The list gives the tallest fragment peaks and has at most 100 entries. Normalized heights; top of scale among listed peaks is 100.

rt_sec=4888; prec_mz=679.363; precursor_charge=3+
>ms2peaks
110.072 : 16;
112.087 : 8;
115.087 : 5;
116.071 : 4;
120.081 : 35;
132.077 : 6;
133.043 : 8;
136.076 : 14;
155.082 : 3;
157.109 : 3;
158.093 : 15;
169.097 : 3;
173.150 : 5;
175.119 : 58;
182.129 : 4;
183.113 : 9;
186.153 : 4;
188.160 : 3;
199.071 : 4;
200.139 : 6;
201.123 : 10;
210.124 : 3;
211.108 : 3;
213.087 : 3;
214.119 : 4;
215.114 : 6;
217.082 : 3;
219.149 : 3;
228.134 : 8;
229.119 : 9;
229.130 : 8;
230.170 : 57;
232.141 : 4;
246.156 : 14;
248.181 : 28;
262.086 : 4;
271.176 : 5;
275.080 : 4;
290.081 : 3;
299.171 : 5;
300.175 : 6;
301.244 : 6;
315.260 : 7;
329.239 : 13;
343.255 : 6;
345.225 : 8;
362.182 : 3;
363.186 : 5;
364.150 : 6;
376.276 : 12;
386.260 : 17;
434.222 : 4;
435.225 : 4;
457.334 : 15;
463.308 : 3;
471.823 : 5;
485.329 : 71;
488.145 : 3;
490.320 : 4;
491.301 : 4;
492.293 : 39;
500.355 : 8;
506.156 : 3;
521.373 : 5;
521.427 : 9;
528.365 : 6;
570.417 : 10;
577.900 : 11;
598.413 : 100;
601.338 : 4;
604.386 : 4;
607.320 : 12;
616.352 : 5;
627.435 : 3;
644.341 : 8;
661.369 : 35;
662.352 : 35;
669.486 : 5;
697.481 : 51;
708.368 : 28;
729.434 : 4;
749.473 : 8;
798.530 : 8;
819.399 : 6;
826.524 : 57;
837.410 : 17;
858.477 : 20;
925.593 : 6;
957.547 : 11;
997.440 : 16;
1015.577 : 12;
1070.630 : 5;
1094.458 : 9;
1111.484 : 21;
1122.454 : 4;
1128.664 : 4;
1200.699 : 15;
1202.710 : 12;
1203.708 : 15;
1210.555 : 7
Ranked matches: {"(+229.16)-VGVLVEVNC(+57.02)ETDFVAR": 0.99}
Formula: C86[13C]4H147N22[15N]O28S | Monoisotopic mass: 2035.0611 Da | Bond coverage: 15 of 15 | Organism: Synechococcus elongatus | Precursor neutral mass: 2035.067 Da
Peak labels: 175.12 = y1, 246.16 = y2, 345.23 = y3, 492.29 = y4, 607.32 = y5, 708.37 = y6, 837.41 = y7, 997.44 = y8, 1111.48 = y9, 1210.56 = y10, 329.24 = b1, 386.26 = b2, 485.33 = b3, 598.41 = b4, 697.48 = b5, 826.52 = b6, 925.59 = b7, 157.11 = y1-H2O, 158.09 = y1-NH3, 229.13 = y2-NH3, 819.40 = y7-H2O, 1094.46 = y9-NH3, 301.24 = a1, 457.33 = a3, 570.42 = a4, 669.49 = a5, 798.53 = a6, 199.07 = TD-H2O internal, 201.12 = VE-CO internal, 211.11 = VE-H2O internal, 214.12 = VN internal, 217.08 = TD internal, 229.12 = VE internal, 262.09 = C(+57.02)E-CO internal, 275.08 = NC(+57.02) internal, 290.08 = C(+57.02)E internal, 364.15 = TDF internal, 506.16 = C(+57.02)ETD internal, 112.09 = imm. R-NH3, 120.08 = imm. F, 133.04 = imm. C(cam), 230.17 = cleaved tag

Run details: The biological material was derived from Synechococcus elongatus PCC 7942 = FACHB-805. Protease for the digest: trypsin.